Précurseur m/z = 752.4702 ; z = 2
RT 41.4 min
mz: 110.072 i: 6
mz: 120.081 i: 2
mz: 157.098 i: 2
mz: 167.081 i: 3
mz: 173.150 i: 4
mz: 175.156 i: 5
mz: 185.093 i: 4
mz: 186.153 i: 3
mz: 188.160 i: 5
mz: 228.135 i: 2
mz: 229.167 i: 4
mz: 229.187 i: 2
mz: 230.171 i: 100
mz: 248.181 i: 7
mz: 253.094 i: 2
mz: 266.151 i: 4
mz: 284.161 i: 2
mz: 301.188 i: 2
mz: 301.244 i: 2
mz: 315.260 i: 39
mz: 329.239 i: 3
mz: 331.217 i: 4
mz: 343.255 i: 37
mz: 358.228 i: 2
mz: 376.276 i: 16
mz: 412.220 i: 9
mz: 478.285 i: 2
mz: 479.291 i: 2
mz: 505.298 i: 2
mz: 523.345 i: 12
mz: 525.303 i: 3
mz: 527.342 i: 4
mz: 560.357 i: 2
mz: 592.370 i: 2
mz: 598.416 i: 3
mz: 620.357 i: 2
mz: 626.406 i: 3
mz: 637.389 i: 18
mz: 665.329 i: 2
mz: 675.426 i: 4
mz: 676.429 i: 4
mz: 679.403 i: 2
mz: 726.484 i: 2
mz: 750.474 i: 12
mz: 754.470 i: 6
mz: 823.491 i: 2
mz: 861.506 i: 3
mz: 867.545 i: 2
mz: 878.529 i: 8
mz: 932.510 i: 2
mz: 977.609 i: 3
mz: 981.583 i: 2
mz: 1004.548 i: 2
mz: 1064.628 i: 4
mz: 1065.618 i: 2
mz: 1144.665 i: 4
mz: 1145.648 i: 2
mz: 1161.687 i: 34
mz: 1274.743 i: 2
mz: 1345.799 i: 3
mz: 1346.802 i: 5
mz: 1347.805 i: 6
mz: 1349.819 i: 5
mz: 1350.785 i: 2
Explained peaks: {"y1 +K(+229.16)": 376.276, "y2 +F": 523.345, "y3 +N": 637.389, "y4 +I": 750.474, "y5 +Q": 878.529, "y6 +V": 977.609, "y7 +S": 1064.628, "y8 +P": 1161.687, "b1 +(+229.16)-I": 343.255, "b3 +PS": 527.342, "b4 +V": 626.406, "b5 +Q": 754.470, "b6 +I": 867.545, "b7 +N": 981.583, "y3-NH3": 620.357, "y5-NH3": 861.506, "y8-NH3": 1144.665, "a1": 315.260, "a4": 598.416, "int. PS-CO": 157.098, "int. PS-H2O": 167.081, "int. PS": 185.093, "int. VQ": 228.135, "int. PSV-H2O": 266.151, "int. PSV": 284.161, "int. PSVQ": 412.220, "int. PSVQI": 525.303, "imm(F)": 120.081, "cleaved tag": 230.171}
Suggested sequence: (+229.16)-IPSVQINFK(+229.16) - 99%
PTMs: a TMT 6/10/11-plex tag on the N-terminus and a TMT 6/10/11-plex tag on K9; Molecular formula: C65[13C]8H120N14[15N]2O17; Theoretical neutral mass: 1502.9226 Da; Precursor error: +2.1 ppm; Matched intensity: 77%; Backbone bonds with an ion: 8 of 8; From protein: Apolipoprotein B-100 (APOB, P04114); Location: 2626-2634; Protein's organism: Homo sapiens

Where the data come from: Derived from Homo sapiens. Recorded for this sample: run type: fraction series; material: synovial tissue; mixed groups: rheumatoid arthritis pools and osteoarthritis pools; extract: high pH reversed-phase peptide fraction. The sample was digested using trypsin. Instrument used: Q Exactive. Fragmentation used: HCD.